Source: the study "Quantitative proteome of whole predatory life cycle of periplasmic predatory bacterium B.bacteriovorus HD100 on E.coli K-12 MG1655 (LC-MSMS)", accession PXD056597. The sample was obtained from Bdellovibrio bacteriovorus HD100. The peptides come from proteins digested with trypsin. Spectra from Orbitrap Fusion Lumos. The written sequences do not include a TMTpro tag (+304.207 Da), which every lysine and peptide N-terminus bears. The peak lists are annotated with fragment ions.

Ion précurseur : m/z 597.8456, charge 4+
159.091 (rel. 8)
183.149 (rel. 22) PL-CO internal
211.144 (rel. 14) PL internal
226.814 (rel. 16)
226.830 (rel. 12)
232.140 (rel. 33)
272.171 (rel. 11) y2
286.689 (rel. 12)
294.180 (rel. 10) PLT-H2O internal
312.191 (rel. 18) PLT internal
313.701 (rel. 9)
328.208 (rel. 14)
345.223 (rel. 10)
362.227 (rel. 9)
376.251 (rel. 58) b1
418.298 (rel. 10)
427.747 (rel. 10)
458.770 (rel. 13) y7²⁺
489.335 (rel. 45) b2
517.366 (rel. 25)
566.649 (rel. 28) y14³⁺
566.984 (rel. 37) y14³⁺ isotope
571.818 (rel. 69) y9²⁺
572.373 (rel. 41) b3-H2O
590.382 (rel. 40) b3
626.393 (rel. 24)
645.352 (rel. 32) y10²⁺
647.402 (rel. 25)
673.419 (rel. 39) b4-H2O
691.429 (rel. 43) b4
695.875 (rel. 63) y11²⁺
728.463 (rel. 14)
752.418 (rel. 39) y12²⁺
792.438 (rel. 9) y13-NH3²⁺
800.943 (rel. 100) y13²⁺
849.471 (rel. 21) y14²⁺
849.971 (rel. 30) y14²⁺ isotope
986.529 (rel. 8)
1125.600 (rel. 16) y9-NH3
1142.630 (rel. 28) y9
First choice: ALTTPPLTFPEFEVLRPR
Match probability: 0.99
Runners-up: none found
PTMs: only the fixed ones
Elemental formula: C106[13C]7H179N25[15N]2O29
Explained intensity: 78%
Species: Bdellovibrio bacteriovorus
Residues the ladder does not order: P10-E11, F12-R16, P17-R18